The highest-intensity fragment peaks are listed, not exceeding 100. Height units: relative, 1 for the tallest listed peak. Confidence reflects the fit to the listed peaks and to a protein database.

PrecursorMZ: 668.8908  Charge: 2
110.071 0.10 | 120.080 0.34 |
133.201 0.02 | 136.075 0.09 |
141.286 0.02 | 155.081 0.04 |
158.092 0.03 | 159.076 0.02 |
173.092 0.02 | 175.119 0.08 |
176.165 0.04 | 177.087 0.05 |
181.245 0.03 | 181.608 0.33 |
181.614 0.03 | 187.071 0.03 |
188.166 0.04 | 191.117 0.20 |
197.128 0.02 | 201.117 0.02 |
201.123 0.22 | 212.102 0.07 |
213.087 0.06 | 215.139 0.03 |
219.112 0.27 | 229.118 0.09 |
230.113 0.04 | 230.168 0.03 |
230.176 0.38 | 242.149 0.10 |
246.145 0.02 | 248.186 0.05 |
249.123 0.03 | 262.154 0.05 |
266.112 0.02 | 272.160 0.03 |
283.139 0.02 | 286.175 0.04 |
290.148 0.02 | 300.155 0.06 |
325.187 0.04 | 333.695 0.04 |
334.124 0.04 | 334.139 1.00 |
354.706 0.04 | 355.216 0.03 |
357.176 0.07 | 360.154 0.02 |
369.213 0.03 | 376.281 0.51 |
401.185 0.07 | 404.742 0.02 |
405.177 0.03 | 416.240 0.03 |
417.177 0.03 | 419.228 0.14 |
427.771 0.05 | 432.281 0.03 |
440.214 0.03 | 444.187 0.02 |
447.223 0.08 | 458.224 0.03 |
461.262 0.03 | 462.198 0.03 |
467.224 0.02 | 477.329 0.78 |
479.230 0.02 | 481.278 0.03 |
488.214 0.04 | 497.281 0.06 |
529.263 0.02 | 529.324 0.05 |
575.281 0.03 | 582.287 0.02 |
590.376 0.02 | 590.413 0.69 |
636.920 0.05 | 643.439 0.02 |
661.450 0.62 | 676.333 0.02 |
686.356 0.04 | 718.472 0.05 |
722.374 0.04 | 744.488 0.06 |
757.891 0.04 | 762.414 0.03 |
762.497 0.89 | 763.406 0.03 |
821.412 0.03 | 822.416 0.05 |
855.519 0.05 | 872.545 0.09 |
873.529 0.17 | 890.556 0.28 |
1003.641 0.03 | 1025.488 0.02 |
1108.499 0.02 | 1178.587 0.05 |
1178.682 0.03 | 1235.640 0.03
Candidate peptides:
1. FADLQTALTK[+229.1629] [0.99]
Elemental formula: C58[13C]4H102N13[15N]O18
Monoisotopic mass: 1335.7601 Da
Precursor error: +5.2 ppm
Protein: Uronate isomerase (uxaC, Q8XAI7)
Protein positions: 215-224
Taxon: Escherichia coli
Measured neutral mass: 1335.767 Da
Order not fixed by the main ion series: F1-A2
Peak annotations: 334.139: b3; 762.497: y5; 477.329: y2; 590.413: y3; 661.450: y4; 376.281: y1; 120.080: imm(F); 890.556: y6; 219.112: b2; 201.123: internal DL-CO; 191.117: a2; 873.529: y6-NH3; 419.228: a4; 242.149: internal LQ; 229.118: internal DL; 872.545: y6-H2O; 447.223: b4; 357.176: internal DLQ; 212.102: internal QT-H2O; 300.155: internal ADL; 744.488: y5-H2O; 155.081: internal TA-H2O; 230.113: internal QT; 286.175: internal TAL; 575.281: b5; 1003.641: y7; 458.224: internal DLQT; 187.071: internal AD; 215.139: internal LT; 676.333: b6; 643.439: y4-H2O; 159.076: internal AD-CO; 197.128: internal LT-H2O; 173.092: internal TA

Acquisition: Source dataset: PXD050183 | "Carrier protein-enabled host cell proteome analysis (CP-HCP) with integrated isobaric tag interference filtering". Derived from Escherichia coli. Conditions of this sample: strain: DH5-alpha; material: cell lysate digest; medium: LB broth. Proteolytic enzyme: trypsin. The spectra come from Orbitrap Fusion, and fragmentation was by HCD.